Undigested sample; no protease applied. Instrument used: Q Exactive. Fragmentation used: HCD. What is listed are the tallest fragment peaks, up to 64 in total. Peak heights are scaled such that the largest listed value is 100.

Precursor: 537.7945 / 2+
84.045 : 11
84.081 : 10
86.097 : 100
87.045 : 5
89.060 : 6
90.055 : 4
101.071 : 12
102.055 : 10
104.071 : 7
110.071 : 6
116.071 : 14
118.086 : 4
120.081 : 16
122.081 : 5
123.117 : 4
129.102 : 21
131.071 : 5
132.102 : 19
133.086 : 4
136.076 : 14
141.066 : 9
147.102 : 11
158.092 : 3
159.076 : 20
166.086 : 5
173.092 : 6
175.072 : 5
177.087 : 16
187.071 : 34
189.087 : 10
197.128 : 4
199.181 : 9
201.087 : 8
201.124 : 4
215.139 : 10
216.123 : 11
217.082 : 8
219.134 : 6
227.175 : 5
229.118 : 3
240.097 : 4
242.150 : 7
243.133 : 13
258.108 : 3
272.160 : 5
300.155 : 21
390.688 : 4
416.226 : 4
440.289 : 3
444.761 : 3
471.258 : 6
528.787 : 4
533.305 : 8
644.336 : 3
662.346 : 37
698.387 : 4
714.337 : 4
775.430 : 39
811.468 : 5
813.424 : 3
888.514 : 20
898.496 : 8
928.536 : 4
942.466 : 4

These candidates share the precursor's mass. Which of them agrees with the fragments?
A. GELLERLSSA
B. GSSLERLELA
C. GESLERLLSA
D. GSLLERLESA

A.

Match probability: 0.99
Ions assigned:
* 86.10 = L/I immonium
* 775.43 = y7
* 662.35 = y6
* 187.07 = b2
* 300.16 = b3
* 888.51 = y8
* 159.08 = a2
* 177.09 = y2
* 243.13 = internal EL
* 84.05 = E-H2O immonium
* 102.06 = E immonium
* 215.14 = internal EL-CO
* 199.18 = internal LL-CO
* 533.31 = y5
* 898.50 = b8
* 272.16 = a3
* 175.07 = internal SS
* 811.47 = b7
* 227.18 = internal LL
* 201.12 = internal LS
* 528.79 = p-H2O++
* 90.06 = y1
* 698.39 = b6
* 444.76 = y8++
* 644.34 = y6-H2O